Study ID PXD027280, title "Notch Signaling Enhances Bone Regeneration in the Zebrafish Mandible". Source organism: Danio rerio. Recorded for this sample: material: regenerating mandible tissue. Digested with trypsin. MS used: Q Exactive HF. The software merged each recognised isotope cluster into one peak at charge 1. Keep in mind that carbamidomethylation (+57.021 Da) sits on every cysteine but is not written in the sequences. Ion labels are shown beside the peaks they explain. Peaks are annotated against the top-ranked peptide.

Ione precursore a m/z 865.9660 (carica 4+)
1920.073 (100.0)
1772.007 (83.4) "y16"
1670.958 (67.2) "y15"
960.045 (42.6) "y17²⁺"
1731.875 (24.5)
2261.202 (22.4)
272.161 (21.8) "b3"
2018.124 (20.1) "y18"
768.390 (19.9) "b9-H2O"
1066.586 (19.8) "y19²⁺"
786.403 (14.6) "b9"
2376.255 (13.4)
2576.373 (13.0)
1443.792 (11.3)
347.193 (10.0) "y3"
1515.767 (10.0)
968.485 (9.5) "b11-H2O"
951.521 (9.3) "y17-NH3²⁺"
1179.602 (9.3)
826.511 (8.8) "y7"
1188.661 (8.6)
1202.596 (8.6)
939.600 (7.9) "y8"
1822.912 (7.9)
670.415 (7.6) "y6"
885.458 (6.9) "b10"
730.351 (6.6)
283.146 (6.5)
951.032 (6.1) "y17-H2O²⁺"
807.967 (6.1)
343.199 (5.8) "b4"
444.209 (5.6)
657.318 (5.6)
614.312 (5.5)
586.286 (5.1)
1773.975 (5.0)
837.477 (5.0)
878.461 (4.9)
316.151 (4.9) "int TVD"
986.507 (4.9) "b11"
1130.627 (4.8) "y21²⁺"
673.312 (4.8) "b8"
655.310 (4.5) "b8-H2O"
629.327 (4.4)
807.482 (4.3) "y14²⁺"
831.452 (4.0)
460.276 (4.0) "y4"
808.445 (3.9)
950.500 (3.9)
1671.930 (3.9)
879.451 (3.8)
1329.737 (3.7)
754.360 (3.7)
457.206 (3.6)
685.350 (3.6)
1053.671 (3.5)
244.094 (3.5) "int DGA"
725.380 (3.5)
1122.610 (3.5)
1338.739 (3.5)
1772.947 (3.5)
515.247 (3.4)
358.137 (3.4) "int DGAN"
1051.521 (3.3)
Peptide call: SIAAGGTDIVTVDGANVFTGGLNNYLLRPIIAEK picked at isotope +1 (fairly high)
Chemical formula: C154H251N41O49 | Calculated mass: 3458.8409 Da | Explained intensity: 54% | Backbone bonds with an ion: 18 of 33 | Protein: Serotransferrin (tfa, B8JL43) | Organism: Danio rerio | Observed mass: 3459.835 Da (M+1 peak) | Order not fixed by the main ion series: S1-A3, G5-D8, V12-D13, G14-A15, G21-L26, P29-I30, A32-K34